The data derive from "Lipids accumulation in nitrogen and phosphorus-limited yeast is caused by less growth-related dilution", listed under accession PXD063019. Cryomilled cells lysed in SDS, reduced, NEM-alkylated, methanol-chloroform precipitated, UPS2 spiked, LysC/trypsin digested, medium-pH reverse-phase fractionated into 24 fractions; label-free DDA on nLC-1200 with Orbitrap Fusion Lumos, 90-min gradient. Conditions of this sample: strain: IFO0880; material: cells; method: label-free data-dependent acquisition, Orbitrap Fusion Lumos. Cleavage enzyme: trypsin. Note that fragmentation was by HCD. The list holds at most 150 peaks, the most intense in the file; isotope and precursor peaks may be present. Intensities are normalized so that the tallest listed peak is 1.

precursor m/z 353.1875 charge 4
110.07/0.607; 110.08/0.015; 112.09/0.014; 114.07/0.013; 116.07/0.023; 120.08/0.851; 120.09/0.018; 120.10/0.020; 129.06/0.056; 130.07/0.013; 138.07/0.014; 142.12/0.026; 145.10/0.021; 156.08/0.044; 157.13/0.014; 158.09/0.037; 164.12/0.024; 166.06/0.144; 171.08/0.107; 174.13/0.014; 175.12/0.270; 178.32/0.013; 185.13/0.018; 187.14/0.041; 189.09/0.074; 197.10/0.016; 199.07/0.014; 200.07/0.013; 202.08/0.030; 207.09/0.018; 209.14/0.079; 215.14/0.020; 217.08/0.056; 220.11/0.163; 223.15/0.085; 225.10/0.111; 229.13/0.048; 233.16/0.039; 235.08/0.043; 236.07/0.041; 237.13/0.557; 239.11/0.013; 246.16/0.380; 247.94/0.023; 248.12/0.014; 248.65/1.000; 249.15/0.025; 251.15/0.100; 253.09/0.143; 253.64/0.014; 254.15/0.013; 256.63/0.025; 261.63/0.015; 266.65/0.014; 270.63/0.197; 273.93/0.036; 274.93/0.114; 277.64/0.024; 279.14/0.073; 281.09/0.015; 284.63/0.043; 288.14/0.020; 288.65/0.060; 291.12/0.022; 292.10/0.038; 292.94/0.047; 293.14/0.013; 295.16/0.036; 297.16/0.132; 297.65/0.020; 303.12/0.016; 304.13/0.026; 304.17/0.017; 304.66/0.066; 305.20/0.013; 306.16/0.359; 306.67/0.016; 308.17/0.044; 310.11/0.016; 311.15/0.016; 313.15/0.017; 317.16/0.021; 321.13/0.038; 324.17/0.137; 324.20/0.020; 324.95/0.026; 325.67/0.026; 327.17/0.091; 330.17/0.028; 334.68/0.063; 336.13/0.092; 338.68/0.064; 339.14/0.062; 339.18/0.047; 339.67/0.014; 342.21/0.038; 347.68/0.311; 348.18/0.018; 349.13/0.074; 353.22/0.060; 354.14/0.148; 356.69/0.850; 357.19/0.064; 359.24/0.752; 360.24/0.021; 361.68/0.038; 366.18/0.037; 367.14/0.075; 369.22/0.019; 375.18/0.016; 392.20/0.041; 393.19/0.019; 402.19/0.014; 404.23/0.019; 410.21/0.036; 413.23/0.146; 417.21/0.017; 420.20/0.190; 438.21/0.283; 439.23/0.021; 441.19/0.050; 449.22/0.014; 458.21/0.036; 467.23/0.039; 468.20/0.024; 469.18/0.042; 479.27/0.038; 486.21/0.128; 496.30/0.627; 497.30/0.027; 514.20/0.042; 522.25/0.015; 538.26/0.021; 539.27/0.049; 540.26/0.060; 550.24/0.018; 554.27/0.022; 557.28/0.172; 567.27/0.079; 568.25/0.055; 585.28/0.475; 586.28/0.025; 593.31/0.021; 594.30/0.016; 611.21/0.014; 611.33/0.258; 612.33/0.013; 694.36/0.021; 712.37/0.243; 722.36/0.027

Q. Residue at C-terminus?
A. That is arginine (R).

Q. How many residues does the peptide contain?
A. A total of 12 residues.

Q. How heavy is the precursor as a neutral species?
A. 1408.721 Da. Working: subtract the proton mass 1.00728 from the m/z, then multiply by 4.

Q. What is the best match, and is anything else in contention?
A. VHSNFITDHLAR 99%

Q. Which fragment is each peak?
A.
mz,ion
248.65,y(4)++
120.08,imm. F
356.69,y(6)++
359.24,y(3)+
496.30,y(4)+
110.07,imm. H
237.13,b(2)+
585.28,b(5)+
246.16,y(2)+
306.16,y(5)++
347.68,y(6)-H2O++
438.21,b(4)+
175.12,y(1)+
611.33,y(5)+
712.37,y(6)+
420.20,b(4)-H2O+
557.28,a(5)+
354.14,int(TDH)
413.23,y(7)++
253.09,int(DH)
324.17,b(3)+
297.16,y(5)-H2O++
486.21,int(HSNF)
225.10,int(HS)
251.15,int(HL)
336.13,int(TDH-H2O)
223.15,int(HL-CO)
209.14,a(2)+
567.27,b(5)-H2O+
189.09,int(TD-CO)
357.19,y(6)++ iso1
339.14,int(HSN)
217.08,int(TD)
568.25,b(5)-NH3+
229.13,y(2)-NH3+
284.63,b(5)-NH3++
187.14,int(IT-CO)
467.23,int(ITDH)
321.13,int(HSN-H2O)
479.27,y(4)-NH3+
342.21,y(3)-NH3+
158.09,y(1)-NH3+
366.18,int(DHL)
410.21,a(4)+
202.08,int(SN)
330.17,int(ITD)
497.30,y(4)+ iso1
586.28,b(5)+ iso1
249.15,y(4)++ iso1
360.24,y(3)+ iso1
694.36,y(6)-H2O+
593.31,y(5)-H2O+
297.65,y(5)-NH3++
215.14,int(IT)
404.23,y(7)-H2O++
207.09,int(HS-H2O)
348.18,y(6)-NH3++
185.13,int(LA)
306.67,y(5)++ iso1
594.30,y(5)-NH3+
157.13,int(LA-CO)
199.07,int(TD-H2O)
112.09,imm. R-NH3
293.14,b(5)++
612.33,y(5)+ iso1

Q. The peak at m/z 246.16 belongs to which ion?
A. The signal at m/z 246.16 is annotated y(2)+: the last 2 residues (AR), charge 1+.

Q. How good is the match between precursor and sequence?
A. The error is -0.2 ppm, given a calculated m/z of 353.1876.

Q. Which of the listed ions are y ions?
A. y1, y2, y3, y4, y5, y6 and y7.

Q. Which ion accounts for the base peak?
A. The peak at m/z 248.65 comes from y(4)++, that is, the last 4 residues (HLAR), charge 2+.